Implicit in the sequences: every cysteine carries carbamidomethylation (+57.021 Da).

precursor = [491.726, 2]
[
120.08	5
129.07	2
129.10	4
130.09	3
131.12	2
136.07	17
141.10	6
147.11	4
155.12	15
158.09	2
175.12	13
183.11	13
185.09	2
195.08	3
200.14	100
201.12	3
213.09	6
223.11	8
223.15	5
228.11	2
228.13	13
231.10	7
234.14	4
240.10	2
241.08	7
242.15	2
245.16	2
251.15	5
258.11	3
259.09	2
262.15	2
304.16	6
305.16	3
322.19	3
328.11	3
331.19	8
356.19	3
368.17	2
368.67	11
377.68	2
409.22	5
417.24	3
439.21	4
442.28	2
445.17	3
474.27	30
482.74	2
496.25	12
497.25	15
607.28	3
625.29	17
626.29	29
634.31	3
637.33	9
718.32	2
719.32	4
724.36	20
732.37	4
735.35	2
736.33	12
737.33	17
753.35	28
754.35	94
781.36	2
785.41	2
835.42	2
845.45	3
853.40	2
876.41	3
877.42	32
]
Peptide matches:
1) EESYGLER, probability 99%
Chemical formula: C41H63N11O17 | Calculated mass: 981.4403 Da | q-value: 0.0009 | From protein: VWFA domain-containing protein (CELE_R07E4.5, Q21816) | Location: 721-728 | Precursor neutral mass: 981.437 Da | Order not shown by the fragments: none
Assigned peaks: 175.12 [y1+ +R]; 304.16 [y2+ +E]; 417.24 [y3+ +L]; 474.27 [y4+ +G]; 637.33 [y5+ +Y]; 724.36 [y6+ +S]; 853.40 [y7+ +E]; 259.09 [b2+ +EE]; 158.09 [y1-NH3+]; 241.08 [b2-H2O+]; 328.11 [b3-H2O+]; 231.10 [a2+]; 136.07 [Imm-Y]

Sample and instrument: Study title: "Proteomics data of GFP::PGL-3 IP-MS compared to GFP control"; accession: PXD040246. Sample organism: Caenorhabditis elegans. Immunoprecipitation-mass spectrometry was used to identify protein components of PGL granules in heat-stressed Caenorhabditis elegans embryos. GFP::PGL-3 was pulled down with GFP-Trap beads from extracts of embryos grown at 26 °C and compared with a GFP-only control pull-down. Recorded for this sample: material: embryos; treatment: heat stress (26 °C); extract: GFP-Trap immunoprecipitation. Protease: trypsin. The instrument in this experiment was Orbitrap Exploris 480; ions were fragmented by HCD.